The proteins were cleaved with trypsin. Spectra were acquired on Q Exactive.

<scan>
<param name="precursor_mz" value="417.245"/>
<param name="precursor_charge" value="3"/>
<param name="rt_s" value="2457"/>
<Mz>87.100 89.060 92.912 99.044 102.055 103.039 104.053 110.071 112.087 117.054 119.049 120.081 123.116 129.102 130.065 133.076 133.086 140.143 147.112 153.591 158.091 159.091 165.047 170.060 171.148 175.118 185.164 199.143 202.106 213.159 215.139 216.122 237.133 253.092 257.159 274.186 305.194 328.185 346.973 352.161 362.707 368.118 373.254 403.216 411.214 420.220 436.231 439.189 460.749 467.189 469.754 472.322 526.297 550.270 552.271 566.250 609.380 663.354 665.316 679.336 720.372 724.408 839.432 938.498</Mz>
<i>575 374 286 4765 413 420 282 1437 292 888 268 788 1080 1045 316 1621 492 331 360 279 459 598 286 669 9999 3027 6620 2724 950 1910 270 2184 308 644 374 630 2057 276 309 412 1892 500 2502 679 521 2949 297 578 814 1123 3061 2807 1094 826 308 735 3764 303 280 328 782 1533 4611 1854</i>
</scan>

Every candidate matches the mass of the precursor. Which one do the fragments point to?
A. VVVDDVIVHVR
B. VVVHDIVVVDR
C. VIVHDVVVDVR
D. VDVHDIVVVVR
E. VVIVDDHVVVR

Option E, VVIVDDHVVVR.

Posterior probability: 0.99
Matched peaks: H immonium 110.071, R-NH3 immonium 112.087, y1-NH3 158.091, a2 171.148, y1 175.118, int VI-CO 185.164, b2 199.143, int VI 213.159, int HV 237.133, int DH 253.092, y2-NH3 257.159, y2 274.186, y5²⁺ 305.194, int IVD 328.185, int DHV 352.161, y6²⁺ 362.707, int DDH 368.118, y3 373.254, y7-H2O²⁺ 411.214, y7²⁺ 420.220, y8-H2O²⁺ 460.749, int VDDH 467.189, y8²⁺ 469.754, y4 472.322, y9²⁺ 526.297, y5 609.380, y6 724.408, y7 839.432, y8 938.498